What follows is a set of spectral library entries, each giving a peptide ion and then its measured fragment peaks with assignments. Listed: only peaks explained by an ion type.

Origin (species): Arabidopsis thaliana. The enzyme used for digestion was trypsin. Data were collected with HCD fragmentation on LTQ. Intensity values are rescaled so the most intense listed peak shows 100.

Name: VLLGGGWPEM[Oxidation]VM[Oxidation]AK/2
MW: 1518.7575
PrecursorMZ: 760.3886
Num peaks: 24
102.055 6 E immonium
129.102 16 y1-H2O
130.086 6 y1-NH3
147.113 13 y1
159.091 19 W immonium
185.164 75 a2
199.180 9 internal LL-CO
201.123 26 y2-NH3
213.159 100 b2
218.150 7 y2
227.176 6 internal LL
285.155 7 internal LGGG
358.149 13 internal GGGW
365.183 11 y3
419.194 14 y7^2
654.311 6 y12^2
773.384 50 y7-CH4SO
837.382 69 y7
1023.468 6 y8
1130.523 19 y11-CH4SO
1137.508 7 y10
1194.525 17 y11
1243.609 10 y12-CH4SO
1307.605 8 y12
Est. probability: 99%

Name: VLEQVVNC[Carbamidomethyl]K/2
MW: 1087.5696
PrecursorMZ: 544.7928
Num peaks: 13
101.071 18 Q immonium
102.055 13 E immonium
129.102 65 y1-H2O
130.086 31 y1-NH3
147.113 61 y1
185.165 100 a2
213.159 51 b2
307.142 18 y2
421.186 35 y3
520.254 30 y4
619.318 43 y5
747.384 14 y6
876.422 29 y7
Est. probability: 99%

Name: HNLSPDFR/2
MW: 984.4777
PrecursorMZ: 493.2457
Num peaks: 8
110.071 100 H immonium
120.081 26 F immonium
158.092 9 y1-NH3
175.119 53 y1
252.109 21 b2
322.187 54 y2
734.384 13 y6
848.427 18 y7
Est. probability: 95%

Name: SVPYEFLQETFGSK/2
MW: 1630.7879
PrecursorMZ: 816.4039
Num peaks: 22
101.071 25 Q immonium
120.081 32 F immonium
129.102 31 y1-H2O
136.076 53 Y immonium
147.113 28 y1
159.113 100 a2
187.108 23 b2
291.167 27 y3
390.165 91 internal PYE
438.236 24 y4
537.234 33 internal PYEF
539.283 28 y5
650.319 16 y6-H2O
668.325 33 y6
723.351 65 y12^2
779.360 20 y7-NH3
796.384 45 y7
909.466 42 y8
1056.536 54 y9
1185.579 63 y10
1348.636 27 y11
1445.703 16 y12
Est. probability: 99%